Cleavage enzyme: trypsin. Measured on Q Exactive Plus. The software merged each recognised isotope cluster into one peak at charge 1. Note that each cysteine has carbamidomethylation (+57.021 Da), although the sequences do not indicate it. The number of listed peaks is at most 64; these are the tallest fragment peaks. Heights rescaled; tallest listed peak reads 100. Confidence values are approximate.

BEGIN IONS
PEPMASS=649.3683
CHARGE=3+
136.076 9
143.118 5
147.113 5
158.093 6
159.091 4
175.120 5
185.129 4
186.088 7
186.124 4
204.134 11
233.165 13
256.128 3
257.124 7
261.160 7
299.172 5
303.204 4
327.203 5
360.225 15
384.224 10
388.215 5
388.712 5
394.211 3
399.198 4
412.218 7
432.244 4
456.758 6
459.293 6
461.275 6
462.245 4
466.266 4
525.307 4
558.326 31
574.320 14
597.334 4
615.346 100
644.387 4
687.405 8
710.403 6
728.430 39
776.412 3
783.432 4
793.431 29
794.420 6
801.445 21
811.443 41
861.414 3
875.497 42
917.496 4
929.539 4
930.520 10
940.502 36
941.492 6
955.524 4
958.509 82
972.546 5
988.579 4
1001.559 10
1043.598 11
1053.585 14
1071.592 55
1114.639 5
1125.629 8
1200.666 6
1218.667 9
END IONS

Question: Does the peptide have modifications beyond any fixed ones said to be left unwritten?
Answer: None to report.

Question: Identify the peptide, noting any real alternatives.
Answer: QGSRPIATFLFLGPTGVGK, 99%

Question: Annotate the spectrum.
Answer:
147.113  y1
204.134  y2
303.204  y3
360.225  y4
461.275  y5
558.326  y6
615.346  y7
728.430  y8
875.497  y9
988.579  y10
186.088  b2
811.443  b8
958.509  b9
1071.592  b10
1218.667  b11
186.124  y2-H2O
597.334  y7-H2O
299.172  y7-H2O²⁺
793.431  b8-H2O
794.420  b8-NH3
940.502  b9-H2O
941.492  b9-NH3
1053.585  b10-H2O
1200.666  b11-H2O
158.093  a2
930.520  a9
1043.598  a10
185.129  int. IA
233.165  int. FL-CO
256.128  int. GPT
261.160  int. FL
412.218  int. PTGVG

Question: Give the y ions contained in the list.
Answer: y1, y2, y3, y4, y5, y6, y7, y8, y9 and y10.

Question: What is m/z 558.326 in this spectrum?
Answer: Peak m/z 558.326 -> y6: the last 6 residues (PTGVGK), charge 1+.